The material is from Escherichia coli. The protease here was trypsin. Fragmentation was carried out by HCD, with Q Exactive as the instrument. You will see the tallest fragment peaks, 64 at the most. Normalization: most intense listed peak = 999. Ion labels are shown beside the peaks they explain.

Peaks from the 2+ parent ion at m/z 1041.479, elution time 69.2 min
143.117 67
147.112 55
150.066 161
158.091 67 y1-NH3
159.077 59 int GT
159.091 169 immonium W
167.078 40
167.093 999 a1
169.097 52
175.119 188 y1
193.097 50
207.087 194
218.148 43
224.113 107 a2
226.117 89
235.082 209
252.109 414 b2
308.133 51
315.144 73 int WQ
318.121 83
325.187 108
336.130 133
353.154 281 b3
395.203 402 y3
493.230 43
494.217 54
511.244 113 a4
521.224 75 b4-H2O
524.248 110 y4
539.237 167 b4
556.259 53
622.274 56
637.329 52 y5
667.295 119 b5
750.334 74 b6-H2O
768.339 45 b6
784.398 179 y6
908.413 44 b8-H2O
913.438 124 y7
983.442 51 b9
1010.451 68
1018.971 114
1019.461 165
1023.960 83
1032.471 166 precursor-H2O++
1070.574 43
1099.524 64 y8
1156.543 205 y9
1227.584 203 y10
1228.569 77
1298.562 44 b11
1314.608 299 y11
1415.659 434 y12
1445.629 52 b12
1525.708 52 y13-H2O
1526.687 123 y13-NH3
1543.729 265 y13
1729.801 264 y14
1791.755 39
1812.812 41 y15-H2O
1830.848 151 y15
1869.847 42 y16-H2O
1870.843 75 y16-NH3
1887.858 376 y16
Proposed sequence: [Carbamidomethyl]-HGTWQTSAGWEFIEGYR (75%); alternatively H[Carbamidomethyl]GTWQTSAGWEFIEGYR (15%)
The fragments leave the site open.